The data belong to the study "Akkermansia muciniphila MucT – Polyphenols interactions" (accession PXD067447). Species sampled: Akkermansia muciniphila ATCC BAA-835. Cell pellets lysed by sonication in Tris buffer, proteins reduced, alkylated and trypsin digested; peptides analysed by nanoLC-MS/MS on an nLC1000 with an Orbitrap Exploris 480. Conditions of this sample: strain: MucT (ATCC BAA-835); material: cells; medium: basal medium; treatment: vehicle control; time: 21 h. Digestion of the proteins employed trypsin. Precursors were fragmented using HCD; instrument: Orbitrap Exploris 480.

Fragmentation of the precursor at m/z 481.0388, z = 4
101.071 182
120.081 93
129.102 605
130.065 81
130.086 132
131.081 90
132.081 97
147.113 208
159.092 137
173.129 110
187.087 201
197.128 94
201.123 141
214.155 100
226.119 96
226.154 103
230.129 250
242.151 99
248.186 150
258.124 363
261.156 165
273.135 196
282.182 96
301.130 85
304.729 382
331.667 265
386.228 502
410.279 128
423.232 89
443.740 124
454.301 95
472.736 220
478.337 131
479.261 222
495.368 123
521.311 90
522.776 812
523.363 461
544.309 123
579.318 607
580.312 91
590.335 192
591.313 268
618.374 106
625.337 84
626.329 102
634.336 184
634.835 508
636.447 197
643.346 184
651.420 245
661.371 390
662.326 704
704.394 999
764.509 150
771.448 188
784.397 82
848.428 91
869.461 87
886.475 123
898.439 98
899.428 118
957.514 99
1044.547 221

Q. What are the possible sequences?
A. PKIALIQLSADARPSVNK (99%)

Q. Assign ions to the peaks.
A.
| m/z | ion |
|---|---|
| 147.113 | y1 |
| 261.156 | y2 |
| 131.081 | y2(2+) |
| 544.309 | y5 |
| 771.448 | y7 |
| 386.228 | y7(2+) |
| 886.475 | y8 |
| 443.740 | y8(2+) |
| 957.514 | y9 |
| 479.261 | y9(2+) |
| 1044.547 | y10 |
| 522.776 | y10(2+) |
| 579.318 | y11(2+) |
| 643.346 | y12(2+) |
| 226.154 | b2 |
| 410.279 | b4 |
| 523.363 | b5 |
| 636.447 | b6 |
| 764.509 | b7 |
| 521.311 | b15(3+) |
| 129.102 | y1-18 |
| 130.086 | y1-17 |
| 634.336 | y12-18(2+) |
| 634.835 | y12-17(2+) |
| 197.128 | b4-17(2+) |
| 495.368 | a5 |
| 173.129 | int(LS-28) |
| 201.123 | int(LS) |
| 214.155 | int(IQ-28) |
| 242.151 | int(IQ) |
| 101.071 | imm. Q |

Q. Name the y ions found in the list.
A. y1, y2, y5, y7, y8, y9, y10, y11 and y12.